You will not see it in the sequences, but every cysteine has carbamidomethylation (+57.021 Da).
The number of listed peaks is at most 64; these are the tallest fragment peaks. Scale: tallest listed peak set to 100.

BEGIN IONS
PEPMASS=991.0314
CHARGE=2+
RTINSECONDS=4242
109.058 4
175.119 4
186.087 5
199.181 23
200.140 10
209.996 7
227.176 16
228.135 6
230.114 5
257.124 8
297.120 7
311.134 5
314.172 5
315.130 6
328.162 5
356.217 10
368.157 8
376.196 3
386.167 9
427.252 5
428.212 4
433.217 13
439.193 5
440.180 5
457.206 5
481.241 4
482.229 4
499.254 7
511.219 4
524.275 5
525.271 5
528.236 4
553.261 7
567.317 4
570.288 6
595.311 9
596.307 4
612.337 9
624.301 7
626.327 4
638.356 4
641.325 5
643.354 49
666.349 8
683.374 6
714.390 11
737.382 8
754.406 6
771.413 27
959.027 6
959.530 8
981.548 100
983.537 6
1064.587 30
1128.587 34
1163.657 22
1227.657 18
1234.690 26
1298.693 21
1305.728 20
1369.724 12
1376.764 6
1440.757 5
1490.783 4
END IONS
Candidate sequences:
#1 LIEANAAAVM[+15.9949]PLGAPIGSNR	0.99
Modified residues: oxidation on M10
Molecular formula: C85H145N25O27S
Matched intensity: 81%
Protein: Thiazole synthase (thiG, Q186R1)
Residues: 141-160
Measured neutral mass: 1980.048 Da
Assigned peaks:
175.12	y1+
376.20	y3+
433.22	y4+
643.35	y6+
714.39	y7+
771.41	y8+
981.55	y10+
1128.59	y11+
1227.66	y12+
1298.69	y13+
1369.72	y14+
1440.76	y15+
227.18	b2+
356.22	b3+
427.25	b4+
612.34	b6+
683.37	b7+
754.41	b8+
626.33	y6-NH3+
1064.59	y11-CH4SO+
1163.66	y12-CH4SO+
1234.69	y13-CH4SO+
1305.73	y14-CH4SO+
1376.76	y15-CH4SO+
524.28	b5-NH3+
595.31	b6-NH3+
666.35	b7-NH3+
737.38	b8-NH3+
199.18	a2+
959.03	p-CH4SO++
186.09	int AN
257.12	int ANA
297.12	int EAN-H2O
314.17	int IEA
315.13	int EAN
328.16	int ANAA
386.17	int EANA
428.21	int IEAN
959.53	p-CH4SO++ iso1

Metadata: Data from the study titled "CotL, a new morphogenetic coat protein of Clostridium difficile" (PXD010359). The specimen is from Clostridioides difficile 630. Experimental condition: strain: 630; material: spores; extract: total spore proteins, urea 8 M. enzyme=trypsin. Instrument and fragmentation method: Q Exactive HF, HCD.